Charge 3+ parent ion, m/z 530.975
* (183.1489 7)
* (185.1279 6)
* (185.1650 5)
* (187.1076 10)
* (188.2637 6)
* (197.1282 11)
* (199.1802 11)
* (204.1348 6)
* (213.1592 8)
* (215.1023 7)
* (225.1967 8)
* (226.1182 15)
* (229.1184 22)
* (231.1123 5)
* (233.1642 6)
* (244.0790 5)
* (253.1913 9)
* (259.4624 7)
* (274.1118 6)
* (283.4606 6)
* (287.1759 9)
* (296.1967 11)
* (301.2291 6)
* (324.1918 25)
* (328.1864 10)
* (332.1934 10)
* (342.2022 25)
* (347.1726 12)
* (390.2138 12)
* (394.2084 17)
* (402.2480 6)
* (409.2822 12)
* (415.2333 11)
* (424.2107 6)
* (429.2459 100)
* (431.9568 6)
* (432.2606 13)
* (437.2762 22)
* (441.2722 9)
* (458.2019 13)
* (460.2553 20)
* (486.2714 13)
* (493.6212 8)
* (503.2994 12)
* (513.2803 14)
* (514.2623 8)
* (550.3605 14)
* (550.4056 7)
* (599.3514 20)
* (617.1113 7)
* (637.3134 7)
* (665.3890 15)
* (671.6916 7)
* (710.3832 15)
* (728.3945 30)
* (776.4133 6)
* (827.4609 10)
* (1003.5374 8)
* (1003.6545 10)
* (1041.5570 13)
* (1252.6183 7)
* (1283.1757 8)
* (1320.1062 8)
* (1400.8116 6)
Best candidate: [-18.0106]-ELVLLDVVEGIPQGK
Conf.: 70%
Peaks accounted for: 185.1650 (internal LV-CO), 187.1076 (y2-NH3+), 197.1282 (a2+), 204.1348 (y2+), 213.1592 (internal LV), 215.1023 (internal DV), 226.1182 (internal PQ), 229.1184 (internal LD), 296.1967 (a3+), 324.1918 (b3+), 328.1864 (internal LDV), 332.1934 (y3+), 342.2022 (internal LLD), 409.2822 (a4+), 429.2459 (y4+), 437.2762 (b4+), 441.2722 (internal VLLD), 550.3605 (b5+), 599.3514 (y6+), 665.3890 (b6+), 710.3832 (y7-H2O+), 728.3945 (y7+), 827.4609 (y8+), 1041.5570 (y10+)

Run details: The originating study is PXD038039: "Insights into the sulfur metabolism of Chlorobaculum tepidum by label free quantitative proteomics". The sample originates from Chlorobaculum tepidum TLS. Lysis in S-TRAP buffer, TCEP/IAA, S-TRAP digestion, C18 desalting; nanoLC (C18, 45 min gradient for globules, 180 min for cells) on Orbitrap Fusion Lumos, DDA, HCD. Sample conditions: material: whole cell lysate; time: 40 hours post incubation. The proteins underwent trypsin digestion. Fragmentation | HCD.